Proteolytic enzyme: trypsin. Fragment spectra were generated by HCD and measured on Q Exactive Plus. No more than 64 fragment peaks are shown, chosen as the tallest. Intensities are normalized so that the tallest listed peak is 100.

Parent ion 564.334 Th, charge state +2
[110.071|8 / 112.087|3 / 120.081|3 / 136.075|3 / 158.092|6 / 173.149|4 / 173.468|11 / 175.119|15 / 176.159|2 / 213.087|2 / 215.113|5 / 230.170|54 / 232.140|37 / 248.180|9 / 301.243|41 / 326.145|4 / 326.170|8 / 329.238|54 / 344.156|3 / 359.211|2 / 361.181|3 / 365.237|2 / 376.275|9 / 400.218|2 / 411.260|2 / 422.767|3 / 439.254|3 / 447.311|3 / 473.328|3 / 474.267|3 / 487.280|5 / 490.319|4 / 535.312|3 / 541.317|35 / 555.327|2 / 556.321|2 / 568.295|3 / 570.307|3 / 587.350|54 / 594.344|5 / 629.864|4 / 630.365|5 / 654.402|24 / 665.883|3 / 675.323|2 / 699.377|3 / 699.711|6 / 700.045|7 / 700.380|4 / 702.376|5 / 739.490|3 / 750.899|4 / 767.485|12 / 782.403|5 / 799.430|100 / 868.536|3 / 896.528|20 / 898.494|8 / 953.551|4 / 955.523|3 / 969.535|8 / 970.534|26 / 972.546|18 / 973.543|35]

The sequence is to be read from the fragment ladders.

The precursor, m/z 564.334 with charge state 2+, has neutral mass 1126.653 Da.

y ions read from the C-terminal end; the starting point is water plus a proton (19.018):
y1 175.119: +156.101 = R
y2 232.140: +57.021 = G
y3 361.181: +129.041 = E
y4 474.267: +113.086 = L/I
y5 587.350: +113.083 = L/I
y6 702.376: +115.026 = D
y7 799.430: +97.054 = P
MH+ minus the last y ion: 328.23 = V with the terminal +229.16

b ions, from the N-terminus, starting at a proton (1.007):
b1 329.238: +328.231 = V with the terminal +229.16
b3 541.317: +212.079 = possibly D + P
b4 654.402: +113.085 = L/I
b5 767.485: +113.083 = L/I
b6 896.528: +129.043 = E
b7 953.551: +57.023 = G
From: last b ion; to: whole peptide (MH+ - H2O); difference: 156.10 = R

The matched sequence, [TMT6plex]-VPDLIEGR, has a theoretical mass of 1126.655 Da. The steps do not tell L from I, so the letters chosen there are not shown by the ladders.

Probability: 0.99
Fragment matches:
mz,ion
175.119,y1
232.140,y2
361.181,y3
474.267,y4
587.350,y5
702.376,y6
799.430,y7
400.218,y7^2+
329.238,b1
541.317,b3
654.402,b4
767.485,b5
896.528,b6
953.551,b7
158.092,y1-NH3
215.113,y2-NH3
344.156,y3-NH3
782.403,y7-NH3
301.243,a1
739.490,a5
868.536,a6
555.327,precursor-H2O^2+
213.087,int(PD)
326.170,int(PDL)
439.254,int(PDLI)
568.295,int(PDLIE)
112.087,imm. R-NH3
230.170,intact tag